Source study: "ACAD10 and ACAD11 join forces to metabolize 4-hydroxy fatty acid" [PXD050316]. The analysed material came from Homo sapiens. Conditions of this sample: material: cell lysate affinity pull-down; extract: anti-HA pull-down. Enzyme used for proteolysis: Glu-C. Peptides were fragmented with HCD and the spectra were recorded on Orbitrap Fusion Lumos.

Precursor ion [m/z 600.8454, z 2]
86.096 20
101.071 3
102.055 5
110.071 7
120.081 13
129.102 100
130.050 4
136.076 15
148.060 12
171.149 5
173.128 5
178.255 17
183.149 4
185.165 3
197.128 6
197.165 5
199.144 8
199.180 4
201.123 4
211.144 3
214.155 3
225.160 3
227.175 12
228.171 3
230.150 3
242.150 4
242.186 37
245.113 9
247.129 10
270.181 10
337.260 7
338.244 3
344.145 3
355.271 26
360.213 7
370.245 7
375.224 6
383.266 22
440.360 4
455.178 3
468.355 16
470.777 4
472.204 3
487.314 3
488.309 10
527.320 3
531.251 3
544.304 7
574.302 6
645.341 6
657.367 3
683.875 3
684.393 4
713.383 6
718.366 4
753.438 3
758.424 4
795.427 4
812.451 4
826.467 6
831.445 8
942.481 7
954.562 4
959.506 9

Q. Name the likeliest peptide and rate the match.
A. {"LKQLDDLKVE": 0.99}

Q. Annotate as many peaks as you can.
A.
b2+: 242.19
imm. L/I: 86.10
y1+: 148.06
y4+: 488.31
y2+: 247.13
y8+: 959.51
y7+: 831.45
y9++: 544.30
b3+: 370.25
y8-NH3+: 942.48
b7+: 826.47
y3+: 375.22
b6+: 713.38
imm. E: 102.06
y1-H2O+: 130.05
y6+: 718.37
b8+: 954.56
b9++: 527.32
imm. Q: 101.07
internal-QLDD: 472.20
internal-LDD: 344.15
b2-NH3+: 225.16

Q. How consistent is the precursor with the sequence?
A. That is an error of +0.1 ppm, since the calculated m/z is 600.8454.

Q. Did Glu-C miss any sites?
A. There are none.

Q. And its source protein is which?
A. Large ribosomal subunit protein uL29 (RPL35, P42766), residues 18 to 27.

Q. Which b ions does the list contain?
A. b2, b3, b6, b7, b8 and b9.